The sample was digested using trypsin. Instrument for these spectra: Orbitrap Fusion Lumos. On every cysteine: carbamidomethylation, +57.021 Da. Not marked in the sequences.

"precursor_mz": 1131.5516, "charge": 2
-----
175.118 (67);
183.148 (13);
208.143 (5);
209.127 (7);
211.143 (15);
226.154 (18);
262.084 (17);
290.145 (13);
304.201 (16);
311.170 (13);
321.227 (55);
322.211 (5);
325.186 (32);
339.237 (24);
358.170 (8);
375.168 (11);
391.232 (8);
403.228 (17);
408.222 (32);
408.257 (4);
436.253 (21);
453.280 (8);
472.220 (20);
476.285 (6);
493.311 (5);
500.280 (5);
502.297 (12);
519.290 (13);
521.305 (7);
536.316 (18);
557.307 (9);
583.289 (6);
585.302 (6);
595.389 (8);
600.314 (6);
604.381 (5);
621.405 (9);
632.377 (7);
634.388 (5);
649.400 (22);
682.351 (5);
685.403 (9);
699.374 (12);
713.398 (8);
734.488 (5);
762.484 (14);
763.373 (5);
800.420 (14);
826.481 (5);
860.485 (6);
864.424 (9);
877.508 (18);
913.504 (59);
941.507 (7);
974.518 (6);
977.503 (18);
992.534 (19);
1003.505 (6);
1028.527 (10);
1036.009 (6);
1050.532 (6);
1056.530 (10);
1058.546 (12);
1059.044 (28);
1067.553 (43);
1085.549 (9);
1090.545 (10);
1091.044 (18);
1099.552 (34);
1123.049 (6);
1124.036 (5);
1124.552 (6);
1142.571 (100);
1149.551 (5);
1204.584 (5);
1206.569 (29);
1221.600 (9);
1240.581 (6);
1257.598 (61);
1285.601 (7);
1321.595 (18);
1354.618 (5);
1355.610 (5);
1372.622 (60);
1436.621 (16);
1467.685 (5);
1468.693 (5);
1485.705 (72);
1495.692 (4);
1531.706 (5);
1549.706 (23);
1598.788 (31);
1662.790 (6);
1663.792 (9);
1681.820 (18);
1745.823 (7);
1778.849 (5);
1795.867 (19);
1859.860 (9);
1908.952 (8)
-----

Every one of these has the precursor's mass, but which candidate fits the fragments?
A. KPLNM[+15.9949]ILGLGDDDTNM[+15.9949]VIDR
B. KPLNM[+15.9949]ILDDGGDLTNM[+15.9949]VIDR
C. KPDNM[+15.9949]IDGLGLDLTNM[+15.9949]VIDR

B = KPLNM[+15.9949]ILDDGGDLTNM[+15.9949]VIDR. Counting the matched b and y ions gives 16 for A, 22 for B and 10 for C.

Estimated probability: 99%
Marked peaks: 175.12: y1+; 208.14: b2-H2O+; 209.13: b2-NH3+; 226.15: b2+; 290.15: y2+; 321.23: b3-H2O+; 322.21: b3-NH3+; 325.19: internal PLN; 339.24: b3+; 375.17: internal LNM[+15.9949]; 403.23: y3+; 436.25: b4-NH3+; 453.28: b4+; 472.22: internal PLNM[+15.9949]; 502.30: y4+; 536.32: b5-CH4SO+; 583.29: b5-NH3+; 585.30: internal PLNM[+15.9949]I; 600.31: b5+; 649.40: b6-CH4SO+; 685.40: a6+; 699.37: y6-CH4SO+; 713.40: b6+; 762.48: b7-CH4SO+; 763.37: y6+; 800.42: y7-CH4SO+; 826.48: b7+; 864.42: y7+; 877.51: b8-CH4SO+; 913.50: y8-CH4SO+; 941.51: b8+; 977.50: y8+; 992.53: b9-CH4SO+; 1028.53: y9-CH4SO+; 1056.53: b9+; 1085.55: y10-CH4SO+; 1099.55: precursor-CH4SO++; 1123.05: precursor-NH3++; 1142.57: y11-CH4SO+; 1149.55: y10+; 1206.57: y11+; 1221.60: b12-CH4SO+; 1257.60: y12-CH4SO+; 1285.60: b12+; 1321.60: y12+; 1372.62: y13-CH4SO+; 1436.62: y13+; 1485.71: y14-CH4SO+; 1531.71: y14-H2O+; 1549.71: y14+; 1598.79: y15-CH4SO+; 1662.79: y15+; 1663.79: y15+ 13C; 1745.82: y16-CH4SO+; 1859.86: y17-CH4SO+; 1908.95: b18-CH4SO+